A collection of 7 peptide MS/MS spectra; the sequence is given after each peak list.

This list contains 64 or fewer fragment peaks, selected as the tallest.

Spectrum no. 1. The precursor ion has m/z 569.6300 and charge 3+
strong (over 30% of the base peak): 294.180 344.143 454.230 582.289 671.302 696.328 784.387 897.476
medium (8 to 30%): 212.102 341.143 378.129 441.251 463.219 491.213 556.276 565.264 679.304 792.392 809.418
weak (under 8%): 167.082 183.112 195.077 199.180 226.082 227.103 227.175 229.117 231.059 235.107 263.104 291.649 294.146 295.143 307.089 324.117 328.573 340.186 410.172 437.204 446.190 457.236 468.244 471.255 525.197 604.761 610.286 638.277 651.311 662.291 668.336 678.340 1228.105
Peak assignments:
294.180,y2 +FK
441.251,y3 +F
556.276,y4 +D
671.302,y5 +D
784.387,y6 +L
897.476,y7 +L
212.102,b2 +NP
341.143,b3 +E
454.230,b4 +L
582.289,b5 +Q
696.328,b6 +N
809.418,b7 +L
195.077,b2-NH3
324.117,b3-NH3
437.204,b4-NH3
565.264,b5-NH3
679.304,b6-NH3
792.392,b7-NH3
668.336,a6
199.180,internal LL-CO
227.103,internal PE
227.175,internal LL
229.117,internal LD
231.059,internal DD
235.107,internal DF-CO
263.104,internal DF
295.143,internal FF
340.186,internal PEL
344.143,internal LDD
378.129,internal DDF
410.172,internal DFF
468.244,internal PELQ
491.213,internal LDDF
525.197,internal DDFF
Candidate sequences:
1. NPELQNLLLDDFFK at M+1: 90%
Modified residues: none | Intensity explained: 89%

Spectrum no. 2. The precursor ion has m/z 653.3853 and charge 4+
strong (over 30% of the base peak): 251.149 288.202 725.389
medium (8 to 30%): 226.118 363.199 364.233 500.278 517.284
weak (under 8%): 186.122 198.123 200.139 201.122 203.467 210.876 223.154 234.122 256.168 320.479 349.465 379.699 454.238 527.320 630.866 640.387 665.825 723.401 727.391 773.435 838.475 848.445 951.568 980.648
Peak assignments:
288.202,y2 +LR
500.278,y4 +PD
725.389,y6 +PQ
363.199,y6²⁺
838.475,y7 +L
251.149,b2 +LH
364.233,b3 +L
773.435,b14²⁺
223.154,a2
186.122,internal GK
198.123,internal PQ-CO
226.118,internal PQ
Candidate sequences:
1. LHLEGNKLQVLGKDLLLPQPDLR at M+1: 90%
Modified residues: none | Intensity explained: 76%

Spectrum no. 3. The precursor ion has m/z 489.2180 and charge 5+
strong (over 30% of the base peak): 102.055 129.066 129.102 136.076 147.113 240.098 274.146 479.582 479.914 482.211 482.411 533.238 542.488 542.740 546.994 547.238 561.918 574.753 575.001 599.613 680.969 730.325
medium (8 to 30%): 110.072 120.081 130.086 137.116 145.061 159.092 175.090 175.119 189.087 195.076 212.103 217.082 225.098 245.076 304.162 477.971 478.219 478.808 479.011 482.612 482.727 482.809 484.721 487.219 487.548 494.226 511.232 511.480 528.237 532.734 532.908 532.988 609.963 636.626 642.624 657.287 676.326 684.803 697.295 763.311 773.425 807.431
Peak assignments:
175.119,y1 +R
304.162,y2 +E
274.146,y4²⁺ +DK
676.326,y5 +E
730.325,y11²⁺
487.219,y11³⁺
532.908,y12³⁺ +H
561.918,y13³⁺ +S
599.613,y14³⁺ +I
642.624,y15³⁺ +E
680.969,y16³⁺ +D
240.098,b2-H2O
102.055,a1
110.072,H immonium
Candidate sequences:
1. EQGSDEISHHEKMEEEDKER: 99%
Modified residues: none | Precursor error: +5.5 ppm | Intensity explained: 30%

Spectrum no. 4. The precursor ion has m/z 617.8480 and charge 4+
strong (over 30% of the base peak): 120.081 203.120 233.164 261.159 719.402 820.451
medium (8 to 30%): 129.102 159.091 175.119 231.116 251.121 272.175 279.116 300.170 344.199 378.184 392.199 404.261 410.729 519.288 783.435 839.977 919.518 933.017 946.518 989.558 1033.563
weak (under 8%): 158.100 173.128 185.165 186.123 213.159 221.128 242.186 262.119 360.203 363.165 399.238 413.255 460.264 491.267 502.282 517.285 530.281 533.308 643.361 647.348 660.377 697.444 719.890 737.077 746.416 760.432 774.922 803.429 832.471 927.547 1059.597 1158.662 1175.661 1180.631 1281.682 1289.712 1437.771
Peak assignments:
175.119,y1 +R
404.261,y3 +TK
519.288,y4 +D
719.402,y6 +TV
360.203,y6²⁺
820.451,y7 +T
410.729,y7²⁺
919.518,y8 +V
460.264,y8²⁺
1033.563,y9 +N
517.285,y9²⁺
1180.631,y10 +F
1281.682,y11 +T
1437.771,y13 +GV
783.435,y14²⁺ +K
839.977,y15²⁺ +L
933.017,y16²⁺ +W
989.558,y17²⁺ +L
261.159,b2 +LF
392.199,b3 +M
491.267,b4 +V
803.429,y7-NH3
774.922,y14-NH3²⁺
233.164,a2
185.165,internal VL-CO
186.123,internal KG
203.120,internal MV-CO
213.159,internal VL
231.116,internal MV
242.186,internal LK
251.121,internal FM-CO
262.119,internal FN
272.175,internal LW-CO
279.116,internal FM
300.170,internal LW
344.199,internal MVL
363.165,internal TFN
378.184,internal FMV
399.238,internal VLW
413.255,internal LWL
530.281,internal MVLW
120.081,F immonium
159.091,W immonium
Candidate sequences:
1. LFMVLWLKGVTFNVTTVDTKR: 99%
Modified residues: none | Precursor error: -1.3 ppm | Intensity explained: 87%

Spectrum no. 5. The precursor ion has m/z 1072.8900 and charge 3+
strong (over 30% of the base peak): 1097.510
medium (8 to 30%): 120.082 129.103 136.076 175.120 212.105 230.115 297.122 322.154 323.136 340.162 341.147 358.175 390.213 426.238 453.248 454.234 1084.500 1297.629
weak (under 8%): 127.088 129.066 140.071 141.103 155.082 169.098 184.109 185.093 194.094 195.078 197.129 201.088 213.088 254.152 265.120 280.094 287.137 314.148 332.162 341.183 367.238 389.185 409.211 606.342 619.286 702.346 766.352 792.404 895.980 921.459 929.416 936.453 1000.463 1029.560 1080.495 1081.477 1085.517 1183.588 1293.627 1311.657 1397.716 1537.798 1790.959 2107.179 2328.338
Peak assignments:
175.120,y1 +R
390.213,y3 +SQ
619.286,y5 +ND
766.352,y6 +F
929.416,y7 +Y
1000.463,y8 +A
1097.510,y9 +P
1297.629,y11 +TV
389.185,b3 +MKE
702.346,b6 +IAE
936.453,b8 +AY
1080.495,y9-NH3
287.137,internal TNA
332.162,internal PAY
120.082,F immonium
136.076,Y immonium
Candidate sequences:
1. MKEIAEAYLGKTVTNAVVTVPAYFNDSQR at M+1: 85%
Modified residues: none | Intensity explained: 38%

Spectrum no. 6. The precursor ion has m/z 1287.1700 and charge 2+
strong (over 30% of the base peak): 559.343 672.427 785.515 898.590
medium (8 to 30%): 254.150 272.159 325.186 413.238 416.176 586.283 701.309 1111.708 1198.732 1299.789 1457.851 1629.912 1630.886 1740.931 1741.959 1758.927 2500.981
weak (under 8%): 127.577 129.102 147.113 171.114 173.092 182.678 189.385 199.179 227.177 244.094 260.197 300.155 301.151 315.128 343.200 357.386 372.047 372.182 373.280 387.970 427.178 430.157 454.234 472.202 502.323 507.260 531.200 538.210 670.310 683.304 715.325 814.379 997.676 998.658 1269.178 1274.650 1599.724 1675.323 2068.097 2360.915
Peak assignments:
147.113,y1 +K
260.197,y2 +L
373.280,y3 +L
502.323,y4 +E
559.343,y5 +G
672.427,y6 +I
785.515,y7 +I
898.590,y8 +L
997.676,y9 +V
1111.708,y10 +N
1198.732,y11 +S
1299.789,y12 +T
1457.851,y14 +GT
1629.912,y16 +GD
129.102,y1-H2O
171.114,internal IG
173.092,internal AT
199.179,internal LI-CO
227.177,internal LI
244.094,internal QD
300.155,internal IGE
301.151,internal TAQ
315.128,internal AQD
413.238,internal IIGE
416.176,internal TAQD
430.157,internal AQDD
Candidate sequences:
1. [Carbamyl]-VATAQDDVTGDGTTSNVLIIGELLK: 99%
Modified residues: carbamylation on the N-terminus | Precursor error: +0.9 ppm | Intensity explained: 65%

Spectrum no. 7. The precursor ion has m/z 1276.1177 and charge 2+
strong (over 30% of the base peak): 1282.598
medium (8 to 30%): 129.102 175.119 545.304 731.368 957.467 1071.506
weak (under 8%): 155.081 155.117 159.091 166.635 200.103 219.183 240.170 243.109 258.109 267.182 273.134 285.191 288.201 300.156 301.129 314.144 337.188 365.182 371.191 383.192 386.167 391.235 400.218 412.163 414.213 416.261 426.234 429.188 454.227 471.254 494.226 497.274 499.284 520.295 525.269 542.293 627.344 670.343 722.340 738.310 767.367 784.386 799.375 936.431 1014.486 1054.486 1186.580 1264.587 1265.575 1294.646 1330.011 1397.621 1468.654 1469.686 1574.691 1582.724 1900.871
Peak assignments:
175.119,y1 +R
288.201,y2 +I
416.261,y3 +Q
545.304,y4 +E
731.368,y6 +GE
957.467,y8 +PE
1014.486,y9 +G
1071.506,y10 +G
1282.598,y12 +PN
1397.621,y13 +D
1468.654,y14 +A
285.191,b2 +[Carbamyl]-KI
400.218,b3 +D
471.254,b4 +A
542.293,b5 +A
670.343,b6 +Q
784.386,b7 +N
1054.486,y10-NH3
1264.587,y12-H2O
1265.575,y12-NH3
267.182,b2-H2O
383.192,b3-NH3
454.227,b4-NH3
525.269,b5-NH3
767.367,b7-NH3
155.081,internal GP
200.103,internal AQ
243.109,internal QN
258.109,internal EQ
273.134,internal NW-CO
300.156,internal IDA
301.129,internal NW
314.144,internal AQN
371.191,internal EQI
386.167,internal DAAQ
414.213,internal NWL
429.188,internal QNW
159.091,W immonium
Candidate sequences:
1. [Carbamyl]-KIDAAQNWLADPNGGPEGEEQIR: 99%
Modified residues: carbamylation on the N-terminus | Precursor error: +4.3 ppm | Intensity explained: 74%

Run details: The sample was sourced from Homo sapiens. The protease here was trypsin. Fragmentation = HCD.